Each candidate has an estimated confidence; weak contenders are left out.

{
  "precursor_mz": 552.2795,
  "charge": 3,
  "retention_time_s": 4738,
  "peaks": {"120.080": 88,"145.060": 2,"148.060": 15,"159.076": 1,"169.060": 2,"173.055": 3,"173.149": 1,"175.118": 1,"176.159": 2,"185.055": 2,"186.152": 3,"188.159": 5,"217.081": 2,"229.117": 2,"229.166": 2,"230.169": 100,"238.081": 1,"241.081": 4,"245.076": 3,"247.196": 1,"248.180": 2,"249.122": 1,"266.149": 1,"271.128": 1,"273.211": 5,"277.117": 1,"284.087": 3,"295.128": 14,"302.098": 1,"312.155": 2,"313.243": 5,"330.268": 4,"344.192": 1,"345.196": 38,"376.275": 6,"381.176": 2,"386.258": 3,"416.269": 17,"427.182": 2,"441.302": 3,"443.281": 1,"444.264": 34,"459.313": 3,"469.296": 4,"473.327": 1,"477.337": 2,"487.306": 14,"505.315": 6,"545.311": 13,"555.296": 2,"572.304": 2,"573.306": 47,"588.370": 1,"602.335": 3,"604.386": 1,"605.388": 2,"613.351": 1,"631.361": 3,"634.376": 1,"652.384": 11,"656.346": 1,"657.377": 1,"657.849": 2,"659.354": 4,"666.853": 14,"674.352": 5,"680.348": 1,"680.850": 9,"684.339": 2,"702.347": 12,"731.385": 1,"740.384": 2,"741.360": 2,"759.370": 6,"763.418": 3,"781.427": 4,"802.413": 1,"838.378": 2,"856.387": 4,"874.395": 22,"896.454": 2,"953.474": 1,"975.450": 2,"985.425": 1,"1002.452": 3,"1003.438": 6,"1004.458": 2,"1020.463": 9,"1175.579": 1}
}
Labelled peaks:
230.169 cleaved tag
120.080 imm(F)
573.306 b3
345.196 b1
444.264 b2
874.395 b6
416.269 a2
148.060 y1
295.128 y2
487.306 int(EK[+229.1629])
545.311 a3
702.347 b4
652.384 y3
680.850 b8^2+
1003.438 b7
759.370 b5
674.352 a4
469.296 int(EK[+229.1629]-18)
781.427 y4
659.354 int(GDEK[+229.1629])
856.387 b6-18
284.087 int(EGD-18)
763.418 y4-18
173.055 int(GD)
602.335 int(DEK[+229.1629])
245.076 int(DE)
459.313 int(EK[+229.1629]-28)
217.081 int(DE-28)
975.450 a7
229.117 int(VE)
684.339 b4-18
896.454 y5
741.360 b5-18
145.060 int(GD-28)
555.296 b3-18
634.376 y3-18
953.474 y6
277.117 y2-18
302.098 int(EGD)
985.425 b7-18
What it could be:
  [+229.1629]-DVEEGDEK[+229.1629]FE - 99%
Elemental formula: C66[13C]8H113N13[15N]2O27 | Theoretical neutral mass: 1653.8139 Da | Precursor mass error: +1.6 ppm | Bond coverage: 9 of 9 | Protein: Ribosome maturation protein SBDS (SBDS, Q9Y3A5) | Species: Homo sapiens | Observed mass: 1653.817 Da

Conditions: The sample derives from Homo sapiens. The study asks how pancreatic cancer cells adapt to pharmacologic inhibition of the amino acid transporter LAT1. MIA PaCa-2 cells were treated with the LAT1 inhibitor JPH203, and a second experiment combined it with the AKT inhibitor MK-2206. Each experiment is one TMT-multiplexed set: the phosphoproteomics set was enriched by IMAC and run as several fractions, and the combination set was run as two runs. Sample conditions: strain: MIA PaCa-2; material: cells. The proteins were cleaved with trypsin. Data acquired on Q Exactive.